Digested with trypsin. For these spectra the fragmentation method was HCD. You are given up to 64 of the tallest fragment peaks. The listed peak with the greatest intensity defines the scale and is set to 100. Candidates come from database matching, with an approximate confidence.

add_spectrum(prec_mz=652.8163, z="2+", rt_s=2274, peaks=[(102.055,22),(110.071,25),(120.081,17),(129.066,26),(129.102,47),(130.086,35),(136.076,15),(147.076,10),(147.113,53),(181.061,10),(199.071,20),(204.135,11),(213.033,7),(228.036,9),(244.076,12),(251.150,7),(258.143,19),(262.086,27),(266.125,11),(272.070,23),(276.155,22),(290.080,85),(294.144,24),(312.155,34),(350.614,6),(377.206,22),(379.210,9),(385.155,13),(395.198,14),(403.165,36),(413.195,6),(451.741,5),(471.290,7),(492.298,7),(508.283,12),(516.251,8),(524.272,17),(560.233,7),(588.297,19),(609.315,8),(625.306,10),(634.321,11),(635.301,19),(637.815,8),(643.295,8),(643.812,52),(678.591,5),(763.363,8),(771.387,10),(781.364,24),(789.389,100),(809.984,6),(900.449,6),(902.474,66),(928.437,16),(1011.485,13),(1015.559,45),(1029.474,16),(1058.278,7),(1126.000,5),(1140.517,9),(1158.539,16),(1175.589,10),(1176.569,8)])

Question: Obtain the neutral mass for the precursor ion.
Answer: 1303.618 Da, calculated as (m/z − 1.00728) × 2.

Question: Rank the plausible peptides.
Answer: (+42.01)-SC(+57.02)LLHQFTEK [99%]

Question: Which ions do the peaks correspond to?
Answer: 789.389 [y6], 290.080 [b2], 902.474 [y7], 147.113 [y1], 643.812 [prec-H2O++], 129.102 [y1-H2O], 1015.559 [y8], 403.165 [b3], 130.086 [y1-NH3], 262.086 [a2], 110.071 [imm(H)], 781.364 [b6], 272.070 [b2-H2O], 276.155 [y2], 102.055 [a1], 377.206 [y3], 588.297 [y9++], 635.301 [b5-H2O], 258.143 [y2-H2O], 120.081 [imm(F)], 524.272 [y4], 1029.474 [b8], 928.437 [b7], 395.198 [y6++], 385.155 [b3-H2O], 508.283 [y8++], 634.321 [y5-H2O], 266.125 [internal HQ], 1175.589 [y9], 379.210 [internal LHQ], 1140.517 [b9-H2O], 763.363 [b6-H2O], 516.251 [b4], 251.150 [internal LH], 413.195 [internal HQF], 451.741 [y7++]

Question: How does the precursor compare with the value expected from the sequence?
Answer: m/z calculated: 652.8188. Resulting error: -3.8 ppm.

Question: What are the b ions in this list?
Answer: b2, b3, b4, b6, b7 and b8.

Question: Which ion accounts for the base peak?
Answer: mz=789.389; ion=y6; description=the last 6 residues (HQFTEK), charge 1+